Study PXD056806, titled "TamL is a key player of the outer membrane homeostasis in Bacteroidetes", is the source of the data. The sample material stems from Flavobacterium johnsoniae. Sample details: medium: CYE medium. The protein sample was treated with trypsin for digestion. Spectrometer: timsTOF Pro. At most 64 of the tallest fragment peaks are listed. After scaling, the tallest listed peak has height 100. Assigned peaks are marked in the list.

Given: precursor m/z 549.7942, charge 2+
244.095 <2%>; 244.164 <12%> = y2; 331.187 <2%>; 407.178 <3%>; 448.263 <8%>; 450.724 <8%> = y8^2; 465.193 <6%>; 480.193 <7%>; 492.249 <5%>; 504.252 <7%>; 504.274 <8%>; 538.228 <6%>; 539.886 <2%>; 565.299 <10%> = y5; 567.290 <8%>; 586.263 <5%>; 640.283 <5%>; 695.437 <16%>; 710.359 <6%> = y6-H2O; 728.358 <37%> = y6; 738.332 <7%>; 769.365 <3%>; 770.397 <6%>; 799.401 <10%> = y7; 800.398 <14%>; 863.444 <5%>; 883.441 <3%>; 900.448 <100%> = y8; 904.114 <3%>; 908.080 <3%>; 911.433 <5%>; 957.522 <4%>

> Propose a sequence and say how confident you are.
VVTAYSFSPK
Match probability: 99%

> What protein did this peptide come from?
Tetratricopeptide repeat protein (SAMN05444388_109159, A0A1M5S7X6), residues 280 to 289.

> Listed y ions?
y2, y5, y6, y7 and y8.

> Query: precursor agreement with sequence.
Calculated m/z: 549.7951; error: -1.7 ppm.

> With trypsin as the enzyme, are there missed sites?
The peptide contains none.